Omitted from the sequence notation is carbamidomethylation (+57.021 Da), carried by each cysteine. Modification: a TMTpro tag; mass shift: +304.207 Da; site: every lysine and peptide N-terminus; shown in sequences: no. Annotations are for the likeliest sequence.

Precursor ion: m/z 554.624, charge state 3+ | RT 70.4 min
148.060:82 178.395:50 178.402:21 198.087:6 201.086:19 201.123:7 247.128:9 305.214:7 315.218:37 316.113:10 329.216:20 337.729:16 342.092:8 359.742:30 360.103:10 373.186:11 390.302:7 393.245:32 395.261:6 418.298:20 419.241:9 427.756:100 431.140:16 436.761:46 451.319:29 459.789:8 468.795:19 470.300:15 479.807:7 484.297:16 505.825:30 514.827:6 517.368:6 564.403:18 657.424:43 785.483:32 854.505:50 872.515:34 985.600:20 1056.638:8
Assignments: 148.06 [y1], 247.13 [y2], 305.21 [whole tag], 316.11 [int. AED], 342.09 [int. EDD-18], 360.10 [int. EDD], 390.30 [a1], 418.30 [b1], 431.14 [int. AEDD], 517.37 [b2], 657.42 [b4], 785.48 [b5], 854.51 [b6-18], 872.52 [b6], 985.60 [b7], 1056.64 [b8]
Best match: IVS(-h2o)AQSLAEDDVE
ID confidence: 90%
Molecular formula: C65[13C]7H117N15[15N]2O27
From protein: Mitochondrial import receptor subunit TOM20 homolog (TOMM20, Q15388)
Species: Homo sapiens

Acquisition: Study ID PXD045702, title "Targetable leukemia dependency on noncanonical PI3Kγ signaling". Species: Homo sapiens. For digestion, trypsin was used. Mass spectrometer: Orbitrap Fusion Lumos. Fragmentation method: HCD.